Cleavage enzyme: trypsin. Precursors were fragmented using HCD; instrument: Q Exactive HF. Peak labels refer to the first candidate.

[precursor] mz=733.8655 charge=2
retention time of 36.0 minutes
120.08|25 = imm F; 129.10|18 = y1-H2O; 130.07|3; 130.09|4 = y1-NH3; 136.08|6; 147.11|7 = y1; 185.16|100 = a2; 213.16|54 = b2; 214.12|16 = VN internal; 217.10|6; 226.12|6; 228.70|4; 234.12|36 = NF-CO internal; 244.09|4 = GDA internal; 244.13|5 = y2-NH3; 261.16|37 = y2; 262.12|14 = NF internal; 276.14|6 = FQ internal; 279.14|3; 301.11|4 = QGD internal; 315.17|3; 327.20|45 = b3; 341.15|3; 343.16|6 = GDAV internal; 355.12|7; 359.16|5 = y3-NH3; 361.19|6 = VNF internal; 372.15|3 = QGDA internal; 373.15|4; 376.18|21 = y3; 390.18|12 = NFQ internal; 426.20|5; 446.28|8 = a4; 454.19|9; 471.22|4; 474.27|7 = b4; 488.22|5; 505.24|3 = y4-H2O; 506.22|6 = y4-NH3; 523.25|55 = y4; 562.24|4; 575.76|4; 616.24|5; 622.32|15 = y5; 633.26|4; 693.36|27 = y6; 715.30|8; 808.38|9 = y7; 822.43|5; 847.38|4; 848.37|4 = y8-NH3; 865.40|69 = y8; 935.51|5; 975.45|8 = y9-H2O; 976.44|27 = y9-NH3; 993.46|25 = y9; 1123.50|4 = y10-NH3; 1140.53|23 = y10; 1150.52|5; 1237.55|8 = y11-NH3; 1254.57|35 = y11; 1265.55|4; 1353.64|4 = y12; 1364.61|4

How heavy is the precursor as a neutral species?
It comes to 1465.716 Da, via (m/z − 1.00728) × 2.

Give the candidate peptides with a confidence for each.
- IVNFQGDAVFDNK (confidence 99%)

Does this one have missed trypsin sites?
It has none.